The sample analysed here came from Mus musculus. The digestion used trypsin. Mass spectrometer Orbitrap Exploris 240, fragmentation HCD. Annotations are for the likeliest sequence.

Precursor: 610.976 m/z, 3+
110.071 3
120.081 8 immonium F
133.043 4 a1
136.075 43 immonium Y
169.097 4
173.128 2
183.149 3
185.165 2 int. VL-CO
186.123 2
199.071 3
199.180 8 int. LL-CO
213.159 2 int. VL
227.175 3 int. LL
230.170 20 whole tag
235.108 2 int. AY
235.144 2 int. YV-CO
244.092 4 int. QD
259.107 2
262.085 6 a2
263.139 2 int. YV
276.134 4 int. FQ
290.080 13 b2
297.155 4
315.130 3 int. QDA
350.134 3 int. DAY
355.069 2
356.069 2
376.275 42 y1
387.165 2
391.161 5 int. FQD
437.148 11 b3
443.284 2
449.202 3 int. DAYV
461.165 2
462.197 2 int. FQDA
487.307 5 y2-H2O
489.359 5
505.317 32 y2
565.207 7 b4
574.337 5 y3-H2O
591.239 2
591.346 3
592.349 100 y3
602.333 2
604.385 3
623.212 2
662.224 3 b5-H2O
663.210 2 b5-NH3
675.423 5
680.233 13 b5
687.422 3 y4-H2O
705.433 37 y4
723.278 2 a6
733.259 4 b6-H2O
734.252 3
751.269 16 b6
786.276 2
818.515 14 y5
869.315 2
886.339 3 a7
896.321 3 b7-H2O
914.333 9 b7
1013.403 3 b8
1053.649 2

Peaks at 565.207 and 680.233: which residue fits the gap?
That is a gap of 115.026, so it matches aspartate (D) (residue mass 115.027).

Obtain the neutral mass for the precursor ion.
A neutral mass of 1829.906 Da follows from (m/z − 1.00728) × 3.

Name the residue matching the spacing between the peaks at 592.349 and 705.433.
That is a gap of 113.084, so it matches leucine or isoleucine (L/I) (residue mass 113.084).

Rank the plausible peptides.
C(+57.02)EFQDAYVLLSEK(+229.16) (secure)

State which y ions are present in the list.
y1, y2, y3, y4 and y5.

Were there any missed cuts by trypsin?
Missed sites: 0.

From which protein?
60 kDa heat shock protein, mitochondrial (Hspd1, P63038), residues 237 to 249.

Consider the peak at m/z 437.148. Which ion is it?
m/z 437.148 is b3: the first 3 residues (CEF), charge 1+.